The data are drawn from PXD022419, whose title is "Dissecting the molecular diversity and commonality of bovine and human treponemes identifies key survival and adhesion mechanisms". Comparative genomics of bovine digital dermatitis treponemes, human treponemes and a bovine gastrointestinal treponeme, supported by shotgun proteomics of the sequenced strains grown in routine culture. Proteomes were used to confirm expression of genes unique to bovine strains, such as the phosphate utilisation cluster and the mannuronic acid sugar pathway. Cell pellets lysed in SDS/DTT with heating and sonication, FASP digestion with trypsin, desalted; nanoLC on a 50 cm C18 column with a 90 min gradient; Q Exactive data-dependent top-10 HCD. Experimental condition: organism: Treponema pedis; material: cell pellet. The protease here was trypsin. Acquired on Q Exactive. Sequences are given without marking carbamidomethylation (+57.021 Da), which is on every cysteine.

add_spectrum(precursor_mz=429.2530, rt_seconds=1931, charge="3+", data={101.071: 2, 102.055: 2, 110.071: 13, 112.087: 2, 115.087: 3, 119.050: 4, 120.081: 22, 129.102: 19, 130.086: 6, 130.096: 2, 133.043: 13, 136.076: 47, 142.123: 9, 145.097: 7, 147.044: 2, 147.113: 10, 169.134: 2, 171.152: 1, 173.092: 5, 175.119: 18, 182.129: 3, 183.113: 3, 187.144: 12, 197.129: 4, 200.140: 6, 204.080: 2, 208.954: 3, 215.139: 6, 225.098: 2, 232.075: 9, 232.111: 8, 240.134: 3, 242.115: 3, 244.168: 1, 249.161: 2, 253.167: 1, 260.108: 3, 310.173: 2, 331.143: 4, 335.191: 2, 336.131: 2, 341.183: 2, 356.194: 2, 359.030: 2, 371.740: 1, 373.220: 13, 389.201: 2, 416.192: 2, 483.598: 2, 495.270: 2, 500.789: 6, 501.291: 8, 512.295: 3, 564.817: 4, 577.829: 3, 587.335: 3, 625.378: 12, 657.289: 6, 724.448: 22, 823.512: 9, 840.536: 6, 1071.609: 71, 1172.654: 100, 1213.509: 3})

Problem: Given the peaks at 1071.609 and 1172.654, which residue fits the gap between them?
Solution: gap=101.045; residue=threonine (T); residue mass=101.048

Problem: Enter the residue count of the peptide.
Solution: 11 residues long.

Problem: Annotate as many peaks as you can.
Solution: 112.087 (R-17 immonium), 133.043 (C(cam) immonium), 145.097 (internal-TA-28), 173.092 (internal-TA), 175.119 (y(1)), 187.144 (a(2)), 197.129 (b(2)-18), 204.080 (internal-AC-28), 215.139 (b(2)), 232.075 (internal-AC), 232.111 (internal-CV-28), 260.108 (internal-CV), 331.143 (internal-ACV), 356.194 (y(3)-17), 373.220 (y(3)), 500.789 (y(8)(2+)), 512.295 (y(4)-17), 577.829 (y(10)-18(2+)), 625.378 (y(5)-17), 724.448 (y(6)-17), 823.512 (y(7)-17), 840.536 (y(7)), 1071.609 (y(9)), 1172.654 (y(10))

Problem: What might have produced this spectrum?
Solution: ITACVVIRPTR, confident

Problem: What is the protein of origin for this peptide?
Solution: Flavin reductase like domain-containing protein (TPE_2582, S6A969, Treponema pedis), residues 62 to 72.

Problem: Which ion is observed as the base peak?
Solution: The peak at m/z 1172.654 comes from y(10), that is, the last 10 residues (TACVVIRPTR), charge 1+.

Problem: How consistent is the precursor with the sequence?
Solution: The deviation from the calculated m/z of 429.2518 is +2.8 ppm.